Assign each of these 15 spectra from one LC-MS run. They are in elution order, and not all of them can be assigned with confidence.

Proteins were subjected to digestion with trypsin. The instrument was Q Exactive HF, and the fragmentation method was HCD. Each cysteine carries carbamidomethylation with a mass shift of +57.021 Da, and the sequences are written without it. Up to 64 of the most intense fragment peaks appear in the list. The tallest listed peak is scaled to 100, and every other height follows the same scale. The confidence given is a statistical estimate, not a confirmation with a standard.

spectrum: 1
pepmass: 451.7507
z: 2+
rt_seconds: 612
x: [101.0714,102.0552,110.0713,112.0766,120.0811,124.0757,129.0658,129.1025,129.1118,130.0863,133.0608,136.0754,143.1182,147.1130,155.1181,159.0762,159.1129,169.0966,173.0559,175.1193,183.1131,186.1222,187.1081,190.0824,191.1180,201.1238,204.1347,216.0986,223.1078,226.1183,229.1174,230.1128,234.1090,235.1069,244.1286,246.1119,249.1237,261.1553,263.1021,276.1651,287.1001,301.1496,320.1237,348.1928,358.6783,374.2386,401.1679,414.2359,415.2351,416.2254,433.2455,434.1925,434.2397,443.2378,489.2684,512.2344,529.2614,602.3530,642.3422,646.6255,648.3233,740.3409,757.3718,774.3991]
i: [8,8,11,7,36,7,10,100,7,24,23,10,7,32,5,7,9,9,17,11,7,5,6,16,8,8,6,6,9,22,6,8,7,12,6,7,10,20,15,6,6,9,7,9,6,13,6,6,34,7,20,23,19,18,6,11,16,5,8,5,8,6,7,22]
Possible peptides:
1) KGDIDLNK	secure
Monoisotopic mass: 901.4869 Da
Mass error: -0.1 ppm
Intensity explained: 40%
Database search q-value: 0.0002
Precursor neutral mass: 901.487 Da
Cleavage: one end was not made by the enzyme
Stretches of unproven order: none
Assignments: 129.1025 -> y1-18 | 147.1130 -> y1 | 130.0863 -> y1-17 | 774.3991 -> y7 | 261.1553 -> y2 | 443.2378 -> precursor-17(2+) | 529.2614 -> b5 | 374.2386 -> y3 | 512.2344 -> b5-17 | 301.1496 -> b3 | 169.0966 -> b2-17 | 642.3422 -> b6 | 757.3718 -> y7-17 | 414.2359 -> b4 | 489.2684 -> y4 | 401.1679 -> int GDID | 244.1286 -> y2-17 | 186.1222 -> b2 | 602.3530 -> y5

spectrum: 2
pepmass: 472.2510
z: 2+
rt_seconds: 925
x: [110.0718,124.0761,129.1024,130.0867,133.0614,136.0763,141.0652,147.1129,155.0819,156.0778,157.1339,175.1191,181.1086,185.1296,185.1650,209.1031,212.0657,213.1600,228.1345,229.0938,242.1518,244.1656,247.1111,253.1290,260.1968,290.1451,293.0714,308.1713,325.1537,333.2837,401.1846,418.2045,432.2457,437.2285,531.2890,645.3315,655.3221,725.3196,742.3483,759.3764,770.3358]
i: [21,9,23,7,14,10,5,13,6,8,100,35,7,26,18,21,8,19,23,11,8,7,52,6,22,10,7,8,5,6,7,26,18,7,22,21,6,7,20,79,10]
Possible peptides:
1) ALNNLQDR	secure
Monoisotopic mass: 942.4883 Da
Mass error: -0.9 ppm
Intensity explained: 51%
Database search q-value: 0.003
Precursor neutral mass: 942.487 Da
Cleavage: one end was not made by the enzyme
Stretches of unproven order: A1-L2
Assignments: 157.1339 -> a2 | 759.3764 -> y6 | 175.1191 -> y1 | 185.1296 -> b2 | 418.2045 -> y3 | 228.1345 -> int LN | 531.2890 -> y4 | 645.3315 -> y5 | 742.3483 -> y6-17 | 229.0938 -> int NN | 290.1451 -> y2 | 242.1518 -> int LQ

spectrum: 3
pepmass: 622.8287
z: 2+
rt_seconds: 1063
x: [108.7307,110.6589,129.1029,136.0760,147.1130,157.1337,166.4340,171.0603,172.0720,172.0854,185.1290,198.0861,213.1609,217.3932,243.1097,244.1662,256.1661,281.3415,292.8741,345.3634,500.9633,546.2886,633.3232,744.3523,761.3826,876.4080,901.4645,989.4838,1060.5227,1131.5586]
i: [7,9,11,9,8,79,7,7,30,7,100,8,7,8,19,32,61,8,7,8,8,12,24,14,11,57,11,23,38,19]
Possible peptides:
1) IAALDQSGGSTPK	secure
Monoisotopic mass: 1243.6408 Da
Mass error: +1.6 ppm
Intensity explained: 75%
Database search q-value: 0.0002
Precursor neutral mass: 1243.643 Da
Cleavage: one end was not made by the enzyme
Stretches of unproven order: G8-T11
Assignments: 185.1290 -> b2 | 157.1337 -> a2 | 256.1661 -> b3 | 876.4080 -> y9 | 1060.5227 -> y11 | 244.1662 -> y2 | 633.3232 -> y7 | 989.4838 -> y10 | 1131.5586 -> y12 | 744.3523 -> y8-17 | 546.2886 -> y6 | 761.3826 -> y8 | 129.1029 -> y1-18 | 147.1130 -> y1

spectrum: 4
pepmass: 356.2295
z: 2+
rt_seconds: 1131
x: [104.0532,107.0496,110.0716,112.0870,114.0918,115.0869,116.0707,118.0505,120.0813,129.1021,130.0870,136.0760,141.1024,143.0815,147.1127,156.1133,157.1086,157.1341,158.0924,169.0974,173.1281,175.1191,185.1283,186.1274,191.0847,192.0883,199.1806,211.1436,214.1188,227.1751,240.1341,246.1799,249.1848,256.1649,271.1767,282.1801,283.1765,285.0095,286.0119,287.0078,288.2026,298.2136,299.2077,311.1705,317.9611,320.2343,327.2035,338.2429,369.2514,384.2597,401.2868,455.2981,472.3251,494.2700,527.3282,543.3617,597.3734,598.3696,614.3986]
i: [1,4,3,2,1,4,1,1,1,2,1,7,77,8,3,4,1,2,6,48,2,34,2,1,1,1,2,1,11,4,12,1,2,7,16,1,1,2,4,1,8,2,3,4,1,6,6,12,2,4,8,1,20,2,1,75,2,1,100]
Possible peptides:
1) PAAAILR	secure
Monoisotopic mass: 710.4439 Da
Mass error: +0.8 ppm
Intensity explained: 86%
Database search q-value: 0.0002
Precursor neutral mass: 710.444 Da
Stretches of unproven order: none
Assignments: 614.3986 -> y6 | 141.1024 -> a2 | 543.3617 -> y5 | 169.0974 -> b2 | 175.1191 -> y1 | 472.3251 -> y4 | 271.1767 -> y2-17 | 240.1341 -> b3 | 214.1188 -> int AAA | 401.2868 -> y3 | 143.0815 -> int AA | 288.2026 -> y2 | 256.1649 -> int AAI | 158.0924 -> y1-17 | 327.2035 -> int AAAI | 311.1705 -> b4 | 115.0869 -> int AA-28 | 227.1751 -> int IL | 384.2597 -> y3-17 | 112.0870 -> Imm-R-17 | 157.1341 -> int AI-28 | 185.1283 -> int AI | 597.3734 -> y6-17 | 369.2514 -> int AAIL | 298.2136 -> int AIL | 199.1806 -> int IL-28 | 283.1765 -> a4 | 455.2981 -> y4-17 | 157.1086 -> y1-18

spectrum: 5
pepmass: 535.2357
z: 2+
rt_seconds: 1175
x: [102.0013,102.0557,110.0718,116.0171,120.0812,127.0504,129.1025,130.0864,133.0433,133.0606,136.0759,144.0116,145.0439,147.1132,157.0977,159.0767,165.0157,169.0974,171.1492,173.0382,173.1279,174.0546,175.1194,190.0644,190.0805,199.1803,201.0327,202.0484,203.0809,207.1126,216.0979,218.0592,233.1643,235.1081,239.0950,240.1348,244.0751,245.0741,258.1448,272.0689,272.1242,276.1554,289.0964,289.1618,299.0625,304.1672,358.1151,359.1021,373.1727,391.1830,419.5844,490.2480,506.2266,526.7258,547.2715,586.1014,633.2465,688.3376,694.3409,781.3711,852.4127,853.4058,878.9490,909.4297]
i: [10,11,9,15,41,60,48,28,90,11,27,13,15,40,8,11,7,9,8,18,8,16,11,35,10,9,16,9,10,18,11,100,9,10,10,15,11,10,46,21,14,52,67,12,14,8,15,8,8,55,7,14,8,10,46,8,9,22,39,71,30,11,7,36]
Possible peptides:
1) CGASFGVDEK	secure
Monoisotopic mass: 1068.4546 Da
Mass error: +2.1 ppm
Intensity explained: 67%
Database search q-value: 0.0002
Precursor neutral mass: 1068.457 Da
Cleavage: one end was not made by the enzyme
Stretches of unproven order: none
Assignments: 218.0592 -> b2 | 133.0433 -> a1 | 781.3711 -> y7 | 289.0964 -> b3 | 391.1830 -> y3 | 276.1554 -> y2 | 129.1025 -> y1-18 | 258.1448 -> y2-18 | 547.2715 -> y5 | 120.0812 -> Imm-F | 147.1132 -> y1 | 694.3409 -> y6 | 909.4297 -> y9 | 190.0644 -> a2 | 852.4127 -> y8 | 130.0864 -> y1-17 | 207.1126 -> int SF-28 | 358.1151 -> b4-18 | 272.1242 -> int GVD | 490.2480 -> y4 | 216.0979 -> int GAS | 159.0767 -> int AS | 102.0557 -> Imm-E | 235.1081 -> int SF | 526.7258 -> precursor-17(2+) | 157.0977 -> int GV | 373.1727 -> y3-18 | 304.1672 -> int FGV

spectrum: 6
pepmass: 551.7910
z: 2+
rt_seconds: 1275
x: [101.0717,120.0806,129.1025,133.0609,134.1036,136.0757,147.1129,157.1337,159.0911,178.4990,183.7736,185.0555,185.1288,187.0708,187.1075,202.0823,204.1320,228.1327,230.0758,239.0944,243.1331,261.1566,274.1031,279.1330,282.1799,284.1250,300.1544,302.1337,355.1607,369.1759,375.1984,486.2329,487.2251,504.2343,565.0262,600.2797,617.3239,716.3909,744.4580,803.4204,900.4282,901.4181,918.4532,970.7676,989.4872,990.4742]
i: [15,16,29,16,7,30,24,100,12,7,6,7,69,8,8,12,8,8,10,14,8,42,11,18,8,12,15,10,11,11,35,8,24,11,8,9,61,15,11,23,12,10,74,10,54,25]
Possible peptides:
1) IADSVLENGGK	secure
Monoisotopic mass: 1101.5666 Da
Mass error: +0.8 ppm
Intensity explained: 70%
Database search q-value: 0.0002
Precursor neutral mass: 1101.567 Da
Cleavage: one end was not made by the enzyme
Stretches of unproven order: none
Assignments: 157.1337 -> a2 | 918.4532 -> y9 | 185.1288 -> b2 | 617.3239 -> y6 | 989.4872 -> y10 | 261.1566 -> y3 | 375.1984 -> y4 | 129.1025 -> y1-18 | 147.1129 -> y1 | 803.4204 -> y8 | 300.1544 -> b3 | 716.3909 -> y7 | 900.4282 -> y9-18 | 284.1250 -> int DSV-18 | 274.1031 -> int ADS | 369.1759 -> b4-18 | 504.2343 -> y5 | 302.1337 -> int DSV | 901.4181 -> y9-17 | 486.2329 -> y5-18 | 187.0708 -> int AD | 243.1331 -> int LE | 187.1075 -> y2-17 | 204.1320 -> y2

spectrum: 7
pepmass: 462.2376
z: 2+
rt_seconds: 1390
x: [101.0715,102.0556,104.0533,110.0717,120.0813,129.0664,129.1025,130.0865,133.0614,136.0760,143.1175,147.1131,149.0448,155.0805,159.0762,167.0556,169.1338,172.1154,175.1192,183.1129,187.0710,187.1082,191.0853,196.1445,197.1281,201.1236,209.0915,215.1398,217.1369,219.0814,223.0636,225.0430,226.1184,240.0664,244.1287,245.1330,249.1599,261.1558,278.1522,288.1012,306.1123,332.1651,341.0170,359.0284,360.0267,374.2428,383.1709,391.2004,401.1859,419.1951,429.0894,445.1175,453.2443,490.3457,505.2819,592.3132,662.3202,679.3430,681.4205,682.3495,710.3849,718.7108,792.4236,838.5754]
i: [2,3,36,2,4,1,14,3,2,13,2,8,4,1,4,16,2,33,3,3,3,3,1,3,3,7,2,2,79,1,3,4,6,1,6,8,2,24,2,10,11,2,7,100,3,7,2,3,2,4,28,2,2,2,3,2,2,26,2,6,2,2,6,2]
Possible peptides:
1) MISSMINK	secure
Monoisotopic mass: 922.4616 Da
Mass error: -1.0 ppm
Intensity explained: 46%
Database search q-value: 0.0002
Precursor neutral mass: 922.461 Da
Cleavage: one end was not made by the enzyme
Stretches of unproven order: none
Assignments: 217.1369 -> a2 | 104.0533 -> Imm-M | 679.3430 -> y6 | 261.1558 -> y2 | 129.1025 -> y1-18 | 306.1123 -> int SSM | 288.1012 -> int SSM-18 | 245.1330 -> b2 | 147.1131 -> y1 | 374.2428 -> y3 | 244.1287 -> y2-17 | 792.4236 -> y7 | 419.1951 -> b4 | 391.2004 -> a4 | 130.0865 -> y1-17 | 505.2819 -> y4 | 662.3202 -> y6-17 | 592.3132 -> y5 | 401.1859 -> b4-18 | 332.1651 -> b3

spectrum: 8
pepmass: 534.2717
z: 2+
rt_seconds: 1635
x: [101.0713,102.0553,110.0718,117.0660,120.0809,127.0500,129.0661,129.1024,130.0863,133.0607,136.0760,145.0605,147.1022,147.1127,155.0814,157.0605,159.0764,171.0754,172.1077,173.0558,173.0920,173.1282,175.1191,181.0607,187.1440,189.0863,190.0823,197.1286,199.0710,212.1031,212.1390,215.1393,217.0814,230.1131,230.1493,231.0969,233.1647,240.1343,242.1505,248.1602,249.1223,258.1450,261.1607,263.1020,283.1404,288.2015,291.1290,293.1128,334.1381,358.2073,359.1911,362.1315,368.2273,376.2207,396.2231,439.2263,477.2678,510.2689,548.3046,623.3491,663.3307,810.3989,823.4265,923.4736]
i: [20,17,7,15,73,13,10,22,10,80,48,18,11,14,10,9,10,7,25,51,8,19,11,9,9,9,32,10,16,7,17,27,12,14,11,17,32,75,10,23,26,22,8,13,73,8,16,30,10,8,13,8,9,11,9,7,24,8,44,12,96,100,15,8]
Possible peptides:
1) GSLFDATQTK	secure
Monoisotopic mass: 1066.5295 Da
Mass error: -0.6 ppm
Intensity explained: 50%
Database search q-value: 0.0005
Precursor neutral mass: 1066.529 Da
Cleavage: one end was not made by the enzyme
Stretches of unproven order: G1-S2
Assignments: 810.3989 -> y7 | 663.3307 -> y6 | 240.1343 -> b3-18 | 120.0809 -> Imm-F | 548.3046 -> y5 | 233.1647 -> int LF-28 | 477.2678 -> y4 | 248.1602 -> y2 | 258.1450 -> b3 | 129.1024 -> y1-18 | 101.0713 -> Imm-Q | 145.0605 -> b2 | 117.0660 -> a2 | 230.1131 -> int TQ | 147.1127 -> y1 | 127.0500 -> b2-18 | 263.1020 -> int FD | 359.1911 -> y3-17 | 230.1493 -> a3 | 376.2207 -> y3 | 334.1381 -> int FDA | 130.0863 -> y1-17 | 155.0814 -> int AT-18 | 261.1607 -> int LF | 173.0920 -> int AT | 358.2073 -> y3-18 | 212.1031 -> int TQ-18

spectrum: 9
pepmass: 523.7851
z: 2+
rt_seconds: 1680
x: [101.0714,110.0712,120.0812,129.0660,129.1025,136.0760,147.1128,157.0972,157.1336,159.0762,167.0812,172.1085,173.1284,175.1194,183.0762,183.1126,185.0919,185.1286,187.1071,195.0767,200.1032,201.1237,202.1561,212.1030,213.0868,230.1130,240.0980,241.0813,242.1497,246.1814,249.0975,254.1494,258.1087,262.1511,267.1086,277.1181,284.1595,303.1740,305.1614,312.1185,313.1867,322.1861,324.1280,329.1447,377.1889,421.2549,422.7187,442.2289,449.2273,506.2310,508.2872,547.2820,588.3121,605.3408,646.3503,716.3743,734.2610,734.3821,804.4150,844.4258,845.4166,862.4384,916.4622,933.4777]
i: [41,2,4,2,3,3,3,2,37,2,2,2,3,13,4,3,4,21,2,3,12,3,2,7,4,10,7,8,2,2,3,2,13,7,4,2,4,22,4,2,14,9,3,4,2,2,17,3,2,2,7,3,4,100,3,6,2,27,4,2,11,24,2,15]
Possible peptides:
1) LAQEPSVFR	secure
Monoisotopic mass: 1045.5556 Da
Mass error: +0.0 ppm
Intensity explained: 82%
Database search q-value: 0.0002
Precursor neutral mass: 1045.556 Da
Cleavage: one end was not made by the enzyme
Stretches of unproven order: none
Assignments: 605.3408 -> y5 | 101.0714 -> Imm-Q | 157.1336 -> a2 | 734.3821 -> y6 | 862.4384 -> y7 | 303.1740 -> y5(2+) | 185.1286 -> b2 | 422.7187 -> y7-18(2+) | 933.4777 -> y8 | 313.1867 -> b3 | 258.1087 -> int QE | 175.1194 -> y1 | 200.1032 -> int AQ | 845.4166 -> y7-17 | 230.1130 -> int QE-28 | 322.1861 -> y2 | 508.2872 -> y4 | 240.0980 -> int QE-18 | 716.3743 -> y6-18 | 185.0919 -> int PS | 329.1447 -> int AQE | 588.3121 -> y5-17 | 305.1614 -> y2-17 | 120.0812 -> Imm-F | 284.1595 -> int PSV | 442.2289 -> b4 | 167.0812 -> int PS-18 | 844.4258 -> y7-18 | 421.2549 -> y3 | 157.0972 -> int PS-28 | 187.1071 -> int SV | 172.1085 -> int AQ-28

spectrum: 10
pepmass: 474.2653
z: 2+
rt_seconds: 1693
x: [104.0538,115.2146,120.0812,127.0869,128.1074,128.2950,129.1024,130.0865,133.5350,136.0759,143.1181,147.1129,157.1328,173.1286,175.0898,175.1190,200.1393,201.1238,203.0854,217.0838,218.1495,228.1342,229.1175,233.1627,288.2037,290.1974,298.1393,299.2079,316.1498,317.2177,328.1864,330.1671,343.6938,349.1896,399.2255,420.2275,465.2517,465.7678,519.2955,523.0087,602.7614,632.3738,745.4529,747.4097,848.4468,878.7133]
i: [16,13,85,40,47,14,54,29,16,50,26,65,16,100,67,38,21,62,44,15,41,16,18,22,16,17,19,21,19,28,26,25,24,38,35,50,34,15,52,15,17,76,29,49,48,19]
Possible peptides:
1) VTDIVAMAK	secure
Monoisotopic mass: 946.5158 Da
Mass error: +0.3 ppm
Intensity explained: 61%
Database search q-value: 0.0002
Precursor neutral mass: 946.516 Da
Cleavage: one end was not made by the enzyme
Stretches of unproven order: none
Assignments: 173.1286 -> a2 | 632.3738 -> y6 | 175.0898 -> int AM-28 | 147.1129 -> y1 | 201.1238 -> b2 | 129.1024 -> y1-18 | 519.2955 -> y5 | 420.2275 -> y4 | 747.4097 -> y7 | 848.4468 -> y8 | 203.0854 -> int AM | 218.1495 -> y2 | 349.1896 -> y3 | 399.2255 -> int DIVA | 130.0865 -> y1-17 | 328.1864 -> int DIV | 330.1671 -> int TDI | 200.1393 -> y2-18 | 316.1498 -> b3 | 298.1393 -> b3-18 | 229.1175 -> int DI | 104.0538 -> Imm-M | 217.0838 -> int TD

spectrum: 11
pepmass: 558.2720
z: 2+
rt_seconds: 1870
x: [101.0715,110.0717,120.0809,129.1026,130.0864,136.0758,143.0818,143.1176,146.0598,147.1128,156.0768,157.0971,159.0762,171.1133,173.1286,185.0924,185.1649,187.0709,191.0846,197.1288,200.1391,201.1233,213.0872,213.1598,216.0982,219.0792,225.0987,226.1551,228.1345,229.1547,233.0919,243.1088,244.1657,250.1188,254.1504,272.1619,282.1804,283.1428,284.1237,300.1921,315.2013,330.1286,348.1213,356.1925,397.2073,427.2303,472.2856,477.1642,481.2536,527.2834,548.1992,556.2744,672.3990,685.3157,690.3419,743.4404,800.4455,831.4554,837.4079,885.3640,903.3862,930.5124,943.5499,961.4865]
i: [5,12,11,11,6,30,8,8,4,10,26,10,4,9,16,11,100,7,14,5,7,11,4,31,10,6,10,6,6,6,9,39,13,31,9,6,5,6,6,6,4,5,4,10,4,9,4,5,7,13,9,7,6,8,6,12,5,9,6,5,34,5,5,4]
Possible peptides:
1) IVSMEEAISH	secure
Monoisotopic mass: 1114.5329 Da
Mass error: -3.1 ppm
Intensity explained: 52%
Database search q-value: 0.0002
Precursor neutral mass: 1114.529 Da
Cleavage: one end was not made by the enzyme
Stretches of unproven order: I1-V2
Assignments: 185.1649 -> a2 | 243.1088 -> y2 | 903.3862 -> y8 | 213.1598 -> b2 | 156.0768 -> y1 | 173.1286 -> int IS-28 | 191.0846 -> int SM-28 | 110.0717 -> Imm-H | 201.1233 -> int IS | 356.1925 -> y3 | 225.0987 -> y2-18 | 254.1504 -> int AIS-18 | 427.2303 -> y4 | 685.3157 -> y6 | 556.2744 -> y5 | 219.0792 -> int SM | 272.1619 -> int AIS | 300.1921 -> b3 | 282.1804 -> b3-18 | 330.1286 -> int EEA | 477.1642 -> int SMEE | 348.1213 -> int SME

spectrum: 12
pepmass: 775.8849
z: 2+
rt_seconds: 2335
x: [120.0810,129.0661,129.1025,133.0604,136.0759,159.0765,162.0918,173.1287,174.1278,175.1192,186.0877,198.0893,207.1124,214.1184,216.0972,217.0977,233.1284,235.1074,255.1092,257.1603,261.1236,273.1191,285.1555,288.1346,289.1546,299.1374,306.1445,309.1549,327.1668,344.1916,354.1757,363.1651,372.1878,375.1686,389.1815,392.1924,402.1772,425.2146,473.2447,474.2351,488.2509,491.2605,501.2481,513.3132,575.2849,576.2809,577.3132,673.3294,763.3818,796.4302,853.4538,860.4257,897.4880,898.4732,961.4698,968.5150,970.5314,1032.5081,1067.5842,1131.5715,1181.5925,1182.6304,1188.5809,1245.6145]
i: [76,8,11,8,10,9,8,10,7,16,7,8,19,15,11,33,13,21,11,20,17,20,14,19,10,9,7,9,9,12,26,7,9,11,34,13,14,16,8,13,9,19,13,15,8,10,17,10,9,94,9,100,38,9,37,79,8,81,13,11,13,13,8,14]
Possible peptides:
1) FSAGGVATPADAALM(ox)R	secure
Monoisotopic mass: 1549.7559 Da
Mass error: -0.4 ppm
Intensity explained: 66%
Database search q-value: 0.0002
Precursor neutral mass: 1549.755 Da
Cleavage: one end was not made by the enzyme
Stretches of unproven order: F1-S2, A10-D11, A12-M15
Assignments: 860.4257 -> y8 | 796.4302 -> y8-64 | 1032.5081 -> y10 | 968.5150 -> y10-64 | 120.0810 -> Imm-F | 961.4698 -> y9 | 217.0977 -> b2-18 | 235.1074 -> b2 | 273.1191 -> int SAGG | 207.1124 -> a2 | 288.1346 -> b3-18 | 261.1236 -> int LM(ox) | 577.3132 -> y5 | 175.1192 -> y1 | 513.3132 -> y5-64 | 214.1184 -> int GGV | 285.1555 -> int AGGV | 1245.6145 -> y13 | 402.1772 -> b5-18 | 501.2481 -> b6-18 | 1067.5842 -> y11-64 | 1131.5715 -> y11 | 216.0972 -> int SAG | 673.3294 -> b8-18 | 763.3818 -> y7 | 159.0765 -> int SA | 129.0661 -> int AG | 1188.5809 -> y12 | 186.0877 -> int AGG | 363.1651 -> b4 | 306.1445 -> b3

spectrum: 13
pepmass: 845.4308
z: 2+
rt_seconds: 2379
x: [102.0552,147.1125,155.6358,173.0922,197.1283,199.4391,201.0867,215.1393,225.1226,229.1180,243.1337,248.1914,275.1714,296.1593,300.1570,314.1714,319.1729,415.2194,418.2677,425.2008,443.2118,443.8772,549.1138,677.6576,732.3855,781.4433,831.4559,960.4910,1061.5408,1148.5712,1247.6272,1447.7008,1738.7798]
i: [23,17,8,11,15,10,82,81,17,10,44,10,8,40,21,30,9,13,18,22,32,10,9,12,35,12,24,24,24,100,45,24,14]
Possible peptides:
1) EIAEVSTEVANE(me)SAVK	outside chance
2) EIAEVSTEVANESAVK(me)	outside chance
Precursor neutral mass: 1688.847 Da
Assignments under the best match: 1148.5712 -> y11 | 201.0867 -> int AE | 215.1393 -> a2 | 1247.6272 -> y12 | 243.1337 -> b2 | 296.1593 -> b3-18 | 732.3855 -> y7 | 443.2118 -> b4 | 314.1714 -> b3 | 1447.7008 -> y14 | 831.4559 -> y8 | 1061.5408 -> y10 | 960.4910 -> y9 | 102.0552 -> a1 | 425.2008 -> b4-18 | 225.1226 -> b2-18 | 147.1125 -> y1 | 415.2194 -> a4 | 173.0922 -> int AE-28 | 229.1180 -> int EV

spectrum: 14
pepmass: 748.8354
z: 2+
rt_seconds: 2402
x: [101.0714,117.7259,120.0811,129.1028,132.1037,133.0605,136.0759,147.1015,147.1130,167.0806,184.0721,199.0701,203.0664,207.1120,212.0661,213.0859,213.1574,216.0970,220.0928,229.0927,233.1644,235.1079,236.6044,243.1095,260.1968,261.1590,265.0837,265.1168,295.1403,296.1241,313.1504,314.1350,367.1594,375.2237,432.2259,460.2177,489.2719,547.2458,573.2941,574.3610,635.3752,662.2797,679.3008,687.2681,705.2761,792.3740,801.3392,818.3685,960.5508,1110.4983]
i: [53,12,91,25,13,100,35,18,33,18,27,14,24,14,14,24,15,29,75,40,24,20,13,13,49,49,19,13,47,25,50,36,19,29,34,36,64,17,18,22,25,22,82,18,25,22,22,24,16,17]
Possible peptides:
1) NNPDTYLPSQFSN	secure
Monoisotopic mass: 1495.6579 Da
Mass error: -1.1 ppm
Intensity explained: 57%
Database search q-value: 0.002
Precursor neutral mass: 1495.656 Da
Cleavage: one end was not made by the enzyme
Stretches of unproven order: P3-Y6, P8-Q10
Assignments: 133.0605 -> y1 | 120.0811 -> Imm-F | 679.3008 -> y6 | 220.0928 -> y2 | 101.0714 -> Imm-Q | 313.1504 -> int PSQ | 295.1403 -> int PSQ-18 | 229.0927 -> b2 | 460.2177 -> int PSQF | 314.1350 -> int PDT | 136.0759 -> Imm-Y | 296.1241 -> int PDT-18 | 705.2761 -> b6 | 818.3685 -> b7 | 203.0664 -> y2-17 | 801.3392 -> b7-17 | 662.2797 -> y6-17 | 792.3740 -> y7 | 367.1594 -> y3 | 687.2681 -> b6-18 | 547.2458 -> int PSQFS | 212.0661 -> b2-17

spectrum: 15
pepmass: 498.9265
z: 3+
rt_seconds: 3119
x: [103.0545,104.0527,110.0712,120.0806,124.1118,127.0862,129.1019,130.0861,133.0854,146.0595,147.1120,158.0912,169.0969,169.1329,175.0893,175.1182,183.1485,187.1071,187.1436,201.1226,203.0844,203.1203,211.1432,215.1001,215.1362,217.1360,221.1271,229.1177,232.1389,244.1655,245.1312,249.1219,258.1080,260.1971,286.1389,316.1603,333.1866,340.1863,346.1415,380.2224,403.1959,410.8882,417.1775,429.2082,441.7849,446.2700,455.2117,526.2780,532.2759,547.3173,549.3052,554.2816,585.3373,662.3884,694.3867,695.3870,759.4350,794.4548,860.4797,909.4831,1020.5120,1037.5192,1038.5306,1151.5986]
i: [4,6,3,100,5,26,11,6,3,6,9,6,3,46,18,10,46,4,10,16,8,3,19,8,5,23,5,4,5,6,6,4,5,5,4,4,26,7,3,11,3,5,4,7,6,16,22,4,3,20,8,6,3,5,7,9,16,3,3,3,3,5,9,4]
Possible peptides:
1) AMVDAFTPIW(diox)ALK	favoured
Precursor neutral mass: 1493.758 Da
Assignments: 120.0806 -> Imm-F | 175.0893 -> a2 | 759.4350 -> y6 | 380.2224 -> y6(2+) | 129.1019 -> y1-18 | 147.1120 -> y1 | 203.0844 -> b2 | 549.3052 -> y4 | 130.0861 -> y1-17 | 104.0527 -> Imm-M | 662.3884 -> y5 | 260.1971 -> y2 | 417.1775 -> b4 | 286.1389 -> int VDA | 403.1959 -> int IW(diox)A | 532.2759 -> y4-17 | 860.4797 -> y7 | 346.1415 -> int MVD